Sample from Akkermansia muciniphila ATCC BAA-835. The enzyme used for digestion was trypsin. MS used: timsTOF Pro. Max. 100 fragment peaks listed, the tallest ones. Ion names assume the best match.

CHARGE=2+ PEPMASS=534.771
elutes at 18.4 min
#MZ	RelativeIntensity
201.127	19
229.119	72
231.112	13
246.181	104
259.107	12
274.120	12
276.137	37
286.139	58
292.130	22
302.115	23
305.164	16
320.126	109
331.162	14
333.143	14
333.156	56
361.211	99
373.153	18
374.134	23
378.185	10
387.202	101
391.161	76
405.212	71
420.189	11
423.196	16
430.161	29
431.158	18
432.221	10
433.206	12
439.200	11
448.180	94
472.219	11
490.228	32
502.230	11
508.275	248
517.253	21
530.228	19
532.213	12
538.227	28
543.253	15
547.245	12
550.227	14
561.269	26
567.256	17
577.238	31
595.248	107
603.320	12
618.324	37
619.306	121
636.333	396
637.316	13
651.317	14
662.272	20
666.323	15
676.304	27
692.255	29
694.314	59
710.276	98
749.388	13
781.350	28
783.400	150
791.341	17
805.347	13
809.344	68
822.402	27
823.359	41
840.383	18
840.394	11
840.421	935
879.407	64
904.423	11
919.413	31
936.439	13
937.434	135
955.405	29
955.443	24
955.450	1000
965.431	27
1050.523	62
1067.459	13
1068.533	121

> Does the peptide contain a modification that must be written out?
None to report.

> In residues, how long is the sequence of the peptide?
9 amino acid residues.

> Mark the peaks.
y2 = 246.18 | y3 = 361.21 | y4 = 508.28 | y5 = 637.32 | y8 = 955.45 | b4 = 432.22 | b5 = 561.27 | b7 = 823.36 | y5-H2O = 619.31 | y8-H2O = 937.43 | b5-H2O = 543.25 | b7-H2O = 805.35 | b8-H2O = 904.42 | precursor = 1068.53 | internal NGFE = 448.18

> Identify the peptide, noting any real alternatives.
INGFEFDVK (0.98)

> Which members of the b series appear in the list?
b4, b5 and b7.

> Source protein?
Beta-lactamase-inhibitor-like PepSY-like domain-containing protein (Amuc_0893, B2UQJ1), residues 63 to 71.